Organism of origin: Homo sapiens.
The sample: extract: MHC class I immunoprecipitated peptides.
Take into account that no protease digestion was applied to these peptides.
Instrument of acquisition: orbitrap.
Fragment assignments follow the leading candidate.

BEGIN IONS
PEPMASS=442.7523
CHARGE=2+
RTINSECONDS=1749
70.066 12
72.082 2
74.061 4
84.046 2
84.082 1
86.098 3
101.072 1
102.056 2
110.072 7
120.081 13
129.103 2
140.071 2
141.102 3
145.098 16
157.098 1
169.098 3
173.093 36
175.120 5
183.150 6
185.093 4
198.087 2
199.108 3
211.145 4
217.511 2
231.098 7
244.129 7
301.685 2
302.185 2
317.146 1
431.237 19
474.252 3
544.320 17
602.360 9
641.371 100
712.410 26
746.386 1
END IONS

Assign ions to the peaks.
  175.120 y_1
  431.237 y_4
  544.320 y_5
  641.371 y_6
  712.410 y_7
  173.093 b_2
  244.129 b_3
  74.061 a_1
  145.098 a_2
  141.102 int AP-CO
  169.098 int AP
  183.150 int PL-CO
  211.145 int PL
  70.066 immonium P
  84.046 immonium Q-NH3
  86.098 immonium L/I
  101.072 immonium Q

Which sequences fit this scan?
  TAAPLGQAR - near certain, 99%